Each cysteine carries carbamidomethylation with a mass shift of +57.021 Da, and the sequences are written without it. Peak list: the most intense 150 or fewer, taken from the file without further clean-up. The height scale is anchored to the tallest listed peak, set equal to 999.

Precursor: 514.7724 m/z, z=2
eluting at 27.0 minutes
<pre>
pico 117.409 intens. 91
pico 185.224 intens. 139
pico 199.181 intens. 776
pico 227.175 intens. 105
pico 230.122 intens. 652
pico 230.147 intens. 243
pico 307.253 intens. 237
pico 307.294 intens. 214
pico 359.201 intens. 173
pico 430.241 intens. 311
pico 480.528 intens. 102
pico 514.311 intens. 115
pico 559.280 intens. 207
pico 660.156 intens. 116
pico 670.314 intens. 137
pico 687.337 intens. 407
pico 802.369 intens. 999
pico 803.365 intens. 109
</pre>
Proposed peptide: LIDQEAPSR (prob. 99%)
Mods: none
Formula: C43H73N13O16
Theoretical neutral mass: 1027.5298 Da
Matched intensity: 63%
Backbone bonds with an ion: 5 of 8
Precursor neutral mass: 1027.530 Da
What each peak is:
359.201 y3
430.241 y4
559.280 y5
687.337 y6
802.369 y7
227.175 b2
670.314 y6-NH3
199.181 a2
803.365 y7 M+1

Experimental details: Derived from Ixodes ricinus. The sample: material: whole tick protein extract (pooled ticks). Peptides were generated by digestion with trypsin. The fragmentation method was HCD, and the measurements were made on Q Exactive HF.